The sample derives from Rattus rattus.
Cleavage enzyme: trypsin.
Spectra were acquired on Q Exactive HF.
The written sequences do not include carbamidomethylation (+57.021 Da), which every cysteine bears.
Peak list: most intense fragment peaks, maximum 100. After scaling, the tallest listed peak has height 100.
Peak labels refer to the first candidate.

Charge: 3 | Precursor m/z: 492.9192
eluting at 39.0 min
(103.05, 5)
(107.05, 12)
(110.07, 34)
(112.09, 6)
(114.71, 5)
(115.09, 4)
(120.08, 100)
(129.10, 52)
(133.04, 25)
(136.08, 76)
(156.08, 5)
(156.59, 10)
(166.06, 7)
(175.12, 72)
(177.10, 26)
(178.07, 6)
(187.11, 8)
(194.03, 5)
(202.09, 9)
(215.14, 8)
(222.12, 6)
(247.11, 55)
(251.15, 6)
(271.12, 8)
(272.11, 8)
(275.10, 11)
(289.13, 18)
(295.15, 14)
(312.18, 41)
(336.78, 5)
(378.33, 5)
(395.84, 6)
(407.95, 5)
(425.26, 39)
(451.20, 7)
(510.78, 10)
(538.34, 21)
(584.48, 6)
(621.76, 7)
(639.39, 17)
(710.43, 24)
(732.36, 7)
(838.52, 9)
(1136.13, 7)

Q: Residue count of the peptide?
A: The peptide is 12 residues long.

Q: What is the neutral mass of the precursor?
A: It is 1475.736 Da, since (m/z − 1.00728) × 3 gives that value.

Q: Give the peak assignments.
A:
110.07: H immonium
112.09: R-NH3 immonium
120.08: F immonium
133.04: C(cam) immonium
136.08: Y immonium
156.59: y2^2+
175.12: y1
215.14: internal-TL
247.11: a2
251.15: internal-IH
275.10: b2
289.13: internal-CK
295.15: y2-NH3
312.18: y2
425.26: y3
538.34: y4
639.39: y5
710.43: y6
838.52: y7

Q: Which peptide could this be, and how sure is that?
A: [Gln->pyro-Glu]-QYGFCKATLIHR, probability 99%

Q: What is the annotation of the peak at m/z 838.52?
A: For m/z 838.52, the assignment is y7: the last 7 residues (KATLIHR), charge 1+.